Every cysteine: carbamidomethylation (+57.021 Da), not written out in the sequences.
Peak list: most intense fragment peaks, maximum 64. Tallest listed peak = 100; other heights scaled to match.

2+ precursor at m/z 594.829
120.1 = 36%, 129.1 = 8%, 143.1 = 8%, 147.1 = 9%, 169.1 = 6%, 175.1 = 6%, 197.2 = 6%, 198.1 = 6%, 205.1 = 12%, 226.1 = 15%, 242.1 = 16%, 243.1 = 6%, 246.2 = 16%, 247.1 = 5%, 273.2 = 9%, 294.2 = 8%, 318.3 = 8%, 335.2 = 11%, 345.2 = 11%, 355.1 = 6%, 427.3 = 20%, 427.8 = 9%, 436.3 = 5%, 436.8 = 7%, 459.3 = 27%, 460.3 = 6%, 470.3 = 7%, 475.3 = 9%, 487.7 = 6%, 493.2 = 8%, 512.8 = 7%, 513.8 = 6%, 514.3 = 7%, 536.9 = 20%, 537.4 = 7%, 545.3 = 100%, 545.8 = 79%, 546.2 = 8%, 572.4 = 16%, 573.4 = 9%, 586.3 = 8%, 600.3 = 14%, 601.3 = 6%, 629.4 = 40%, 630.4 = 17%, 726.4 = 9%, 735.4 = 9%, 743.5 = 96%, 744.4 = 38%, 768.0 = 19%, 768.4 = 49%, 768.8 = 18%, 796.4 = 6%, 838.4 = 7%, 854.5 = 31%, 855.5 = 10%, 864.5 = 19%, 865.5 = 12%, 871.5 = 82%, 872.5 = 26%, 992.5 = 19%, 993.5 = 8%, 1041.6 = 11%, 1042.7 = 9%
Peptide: FGIQNGLNVAR (99%)
Modifications: none; Monoisotopic mass: 1187.6411 Da; Matched intensity: 43%; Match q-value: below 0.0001; Protein: Luciferase family protein (Nmar_1109, A9A4M7); Residues: 10-20; Neutral mass: 1187.643 Da; Residues the ladder does not order: none
Annotation:
- y1, 175.1
- b2, 205.1
- y2, 246.2
- b3, 318.3
- y3, 345.2
- y8++, 436.3
- y4, 459.3
- y4 M+1, 460.3
- y5, 572.4
- b6-NH3, 600.3
- b6-NH3 M+1, 601.3
- y6, 629.4
- y6 M+1, 630.4
- y7-NH3, 726.4
- y7, 743.5
- y7 M+1, 744.4
- y8-NH3, 854.5
- y8-NH3 M+1, 855.5
- y8, 871.5
- y8 M+1, 872.5
- y10, 1041.6

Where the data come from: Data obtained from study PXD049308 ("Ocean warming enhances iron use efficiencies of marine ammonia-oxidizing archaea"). In terms of species, the sample is from Nitrosopumilus maritimus SCM1. Digestion: trypsin. The instrument in this experiment was Orbitrap Fusion. Fragment masses are of low resolution, good to about 0.5 m/z.